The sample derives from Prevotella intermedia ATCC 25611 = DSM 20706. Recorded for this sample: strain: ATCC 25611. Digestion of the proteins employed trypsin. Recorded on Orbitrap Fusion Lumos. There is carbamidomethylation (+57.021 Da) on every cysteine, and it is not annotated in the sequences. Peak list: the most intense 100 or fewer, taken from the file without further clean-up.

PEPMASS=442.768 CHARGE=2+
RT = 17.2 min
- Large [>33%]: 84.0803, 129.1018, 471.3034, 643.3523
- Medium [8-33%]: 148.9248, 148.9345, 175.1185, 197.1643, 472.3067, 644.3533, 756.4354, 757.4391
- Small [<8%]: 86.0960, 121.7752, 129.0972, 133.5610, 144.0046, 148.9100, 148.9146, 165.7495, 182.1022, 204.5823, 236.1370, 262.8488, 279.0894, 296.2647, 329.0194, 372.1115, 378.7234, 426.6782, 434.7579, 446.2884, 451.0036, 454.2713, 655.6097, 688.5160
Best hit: KIGDPAKR (98%)
Modifications: none | Elemental formula: C38H69N13O11 | Intensity explained: 58% | Bond coverage: 4 of 7 | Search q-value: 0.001 | Protein match: Chaperone protein DnaK (dnaK, A0A2G8I9B2) | Organism: Prevotella intermedia | Neutral mass: 883.521 Da
Peak annotations:
| m/z | ion |
|---|---|
| 471.3034 | y4 |
| 643.3523 | y6 |
| 84.0803 | imm. K-NH3 |
| 472.3067 | y4 13C |
| 756.4354 | y7 |
| 175.1185 | y1 |
| 644.3533 | y6 13C |
| 757.4391 | y7 13C |
| 86.0960 | imm. L/I |
| 378.7234 | y7^2+ |